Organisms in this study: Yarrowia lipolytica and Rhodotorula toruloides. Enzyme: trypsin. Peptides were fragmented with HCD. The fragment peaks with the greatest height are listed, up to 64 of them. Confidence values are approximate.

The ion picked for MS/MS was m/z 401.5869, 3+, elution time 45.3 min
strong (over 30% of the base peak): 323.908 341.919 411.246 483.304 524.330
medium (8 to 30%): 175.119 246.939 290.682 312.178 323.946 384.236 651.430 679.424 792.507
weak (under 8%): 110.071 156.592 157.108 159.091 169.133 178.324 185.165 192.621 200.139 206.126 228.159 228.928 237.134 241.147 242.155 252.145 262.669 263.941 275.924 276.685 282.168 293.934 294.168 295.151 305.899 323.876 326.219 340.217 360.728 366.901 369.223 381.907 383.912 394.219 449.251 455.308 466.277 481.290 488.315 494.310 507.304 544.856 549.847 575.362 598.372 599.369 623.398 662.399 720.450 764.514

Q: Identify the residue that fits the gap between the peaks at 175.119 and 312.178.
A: Spacing 137.059 -> histidine (H), residue mass 137.059.

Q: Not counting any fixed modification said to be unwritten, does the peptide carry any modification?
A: No modification to report.

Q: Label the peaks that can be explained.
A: [(175.119, "y1 +R"), (312.178, "y2 +H"), (156.592, "y2 2+"), (411.246, "y3 +V"), (206.126, "y3 2+"), (524.330, "y4 +L"), (262.669, "y4 2+"), (623.398, "y5 +V"), (720.450, "y6 +P"), (360.728, "y6 2+"), (488.315, "y8 2+ +RV"), (544.856, "y9 2+ +L"), (384.236, "b3 +NLR"), (192.621, "b3 2+"), (483.304, "b4 +V"), (242.155, "b4 2+"), (290.682, "b5 2+ +P"), (679.424, "b6 +V"), (340.217, "b6 2+"), (792.507, "b7 +L"), (157.108, "y1-H2O"), (294.168, "y2-H2O"), (295.151, "y2-NH3"), (394.219, "y3-NH3"), (507.304, "y4-NH3"), (466.277, "b4-NH3"), (282.168, "b5-NH3 2+"), (662.399, "b6-NH3"), (200.139, "a2"), (455.308, "a4"), (651.430, "a6"), (764.514, "a7"), (237.134, "internal VH"), (110.071, "imm H")]

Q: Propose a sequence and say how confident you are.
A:
#1 NLRVPVLVHR, probability 0.99

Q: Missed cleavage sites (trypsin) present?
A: Yes; the enzyme missed 1, after R3.

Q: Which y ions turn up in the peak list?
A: y1, y2, y3, y4, y5, y6, y8 and y9.